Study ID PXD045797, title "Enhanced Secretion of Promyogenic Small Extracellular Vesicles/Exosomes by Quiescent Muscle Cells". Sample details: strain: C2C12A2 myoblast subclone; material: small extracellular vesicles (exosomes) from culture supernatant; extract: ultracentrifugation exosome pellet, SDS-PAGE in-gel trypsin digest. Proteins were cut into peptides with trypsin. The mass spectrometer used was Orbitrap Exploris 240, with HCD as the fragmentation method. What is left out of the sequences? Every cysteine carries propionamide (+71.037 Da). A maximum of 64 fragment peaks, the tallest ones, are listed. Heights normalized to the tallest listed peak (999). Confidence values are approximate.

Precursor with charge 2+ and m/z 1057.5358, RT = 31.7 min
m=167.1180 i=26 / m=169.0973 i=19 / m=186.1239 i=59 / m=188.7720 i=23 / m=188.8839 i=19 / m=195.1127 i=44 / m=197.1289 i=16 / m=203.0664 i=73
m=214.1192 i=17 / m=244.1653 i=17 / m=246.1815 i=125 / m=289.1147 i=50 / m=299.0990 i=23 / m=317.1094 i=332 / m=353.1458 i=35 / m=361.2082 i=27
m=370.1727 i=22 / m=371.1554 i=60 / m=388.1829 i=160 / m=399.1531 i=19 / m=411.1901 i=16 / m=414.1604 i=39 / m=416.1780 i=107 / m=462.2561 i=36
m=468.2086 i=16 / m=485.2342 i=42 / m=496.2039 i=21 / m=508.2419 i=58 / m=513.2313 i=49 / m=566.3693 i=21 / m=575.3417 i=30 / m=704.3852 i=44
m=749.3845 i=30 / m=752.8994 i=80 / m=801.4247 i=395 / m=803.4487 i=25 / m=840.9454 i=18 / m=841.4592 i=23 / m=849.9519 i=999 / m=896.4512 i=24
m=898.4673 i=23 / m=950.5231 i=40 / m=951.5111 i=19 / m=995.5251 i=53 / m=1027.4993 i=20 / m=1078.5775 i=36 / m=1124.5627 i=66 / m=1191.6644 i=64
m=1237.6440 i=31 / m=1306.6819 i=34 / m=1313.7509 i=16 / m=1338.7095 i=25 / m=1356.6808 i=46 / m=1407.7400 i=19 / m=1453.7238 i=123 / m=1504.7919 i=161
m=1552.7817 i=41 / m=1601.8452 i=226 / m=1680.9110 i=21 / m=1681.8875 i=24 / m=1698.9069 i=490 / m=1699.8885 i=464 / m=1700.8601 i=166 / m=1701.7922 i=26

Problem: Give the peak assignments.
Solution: [(246.1815, "y2"), (361.2082, "y3"), (462.2561, "y4"), (575.3417, "y5"), (704.3852, "y6"), (803.4487, "y7"), (950.5231, "y8"), (1078.5775, "y9"), (1191.6644, "y10"), (1306.6819, "y11"), (1407.7400, "y12"), (1504.7919, "y13"), (752.8994, "y13++"), (1601.8452, "y14"), (801.4247, "y14++"), (1698.9069, "y15"), (849.9519, "y15++"), (203.0664, "b2"), (317.1094, "b3"), (416.1780, "b4"), (513.2313, "b5"), (840.9454, "y15-H2O++"), (299.0990, "b3-H2O"), (399.1531, "b4-NH3"), (496.2039, "b5-NH3"), (289.1147, "a3"), (388.1829, "a4"), (485.2342, "a5"), (167.1180, "internal PP-CO"), (186.1239, "internal NV-CO"), (195.1127, "internal PP"), (197.1289, "internal VP"), (214.1192, "internal NV"), (411.1901, "internal PPTD"), (508.2419, "internal PPPTD")]

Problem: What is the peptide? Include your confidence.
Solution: SDNVPPPTDLQFVELTDVK
Certainty: 0.99